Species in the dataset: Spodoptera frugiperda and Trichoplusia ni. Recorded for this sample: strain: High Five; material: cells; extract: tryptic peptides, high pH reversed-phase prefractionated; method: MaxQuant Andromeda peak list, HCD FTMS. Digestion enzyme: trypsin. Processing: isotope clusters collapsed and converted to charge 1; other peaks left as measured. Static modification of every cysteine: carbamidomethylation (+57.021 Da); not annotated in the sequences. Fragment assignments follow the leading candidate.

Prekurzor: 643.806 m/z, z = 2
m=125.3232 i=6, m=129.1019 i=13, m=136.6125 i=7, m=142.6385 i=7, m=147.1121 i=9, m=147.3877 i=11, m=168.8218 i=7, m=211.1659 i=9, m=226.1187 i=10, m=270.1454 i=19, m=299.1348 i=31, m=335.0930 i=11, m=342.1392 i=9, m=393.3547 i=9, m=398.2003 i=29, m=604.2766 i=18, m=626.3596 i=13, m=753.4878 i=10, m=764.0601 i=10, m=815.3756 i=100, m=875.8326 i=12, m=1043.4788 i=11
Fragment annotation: 815.38 is y7, 604.28 is y5, 129.10 is y1-H2O, 1043.48 is y9, 226.12 is b2-H2O, 147.11 is y1
Suggested sequence: KDDIPNPNMDK [0.90]
Share of listed intensity explained: 45%; Backbone bonds with an ion: 4 of 10; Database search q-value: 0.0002; Protein: Uncharacterized protein LOC113505133 isoform X1 (LOC113505133, A0A7E5WT63); Species: Trichoplusia ni; Neutral mass: 1285.597 Da